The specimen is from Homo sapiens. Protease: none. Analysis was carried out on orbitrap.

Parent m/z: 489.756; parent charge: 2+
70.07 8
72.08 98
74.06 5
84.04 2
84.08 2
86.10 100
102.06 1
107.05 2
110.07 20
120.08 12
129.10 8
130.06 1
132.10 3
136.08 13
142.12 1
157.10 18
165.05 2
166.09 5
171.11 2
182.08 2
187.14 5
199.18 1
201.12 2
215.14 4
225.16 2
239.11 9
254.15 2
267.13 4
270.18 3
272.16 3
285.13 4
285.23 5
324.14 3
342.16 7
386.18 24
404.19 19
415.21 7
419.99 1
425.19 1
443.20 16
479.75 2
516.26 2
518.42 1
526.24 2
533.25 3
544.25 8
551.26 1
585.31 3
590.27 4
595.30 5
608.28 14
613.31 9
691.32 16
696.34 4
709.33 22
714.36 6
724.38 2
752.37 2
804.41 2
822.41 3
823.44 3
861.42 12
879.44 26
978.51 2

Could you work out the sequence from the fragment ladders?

The neutral mass calculated from the precursor m/z 489.756 and charge 2+ is 977.497 Da.

y series, reading in from the C-terminus, initial value water plus a proton (19.018):
y1 166.09: +147.07 = F
y2 267.13: +101.04 = T
y3 404.19: +137.06 = H
y4 551.26: +147.07 = F
y5 608.28: +57.02 = G
y6 709.33: +101.05 = T
y7 822.41: +113.08 = L/I
y8 879.44: +57.03 = G
Delta (MH+ - last y): 99.06 = V

b-ion ladder, read starting at the N-terminus, from a single proton (1.007):
b 157.10: +156.09 = perhaps R, or G + V (order unknown)
b 270.18: +113.08 = L/I

VGLTGFHTF matches; calculated mass 977.497 Da. Caveat: nothing in these steps tells L from I.

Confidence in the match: firm, 99%
Marked peaks: 166.09 is y1+; 267.13 is y2+; 404.19 is y3+; 551.26 is y4+; 608.28 is y5+; 709.33 is y6+; 822.41 is y7+; 879.44 is y8+; 157.10 is b2+; 270.18 is b3+; 386.18 is y3-H2O+; 533.25 is y4-H2O+; 590.27 is y5-H2O+; 691.32 is y6-H2O+; 804.41 is y7-H2O+; 861.42 is y8-H2O+; 129.10 is a2+; 171.11 is internal-GL; 187.14 is internal-LT-CO; 215.14 is internal-LT; 239.11 is internal-HT; 254.15 is internal-GLT-H2O; 272.16 is internal-GLT; 285.13 is internal-FH; 342.16 is internal-GFH; 443.20 is internal-TGFH; 72.08 is imm(V); 74.06 is imm(T); 86.10 is imm(L/I); 110.07 is imm(H); 120.08 is imm(F)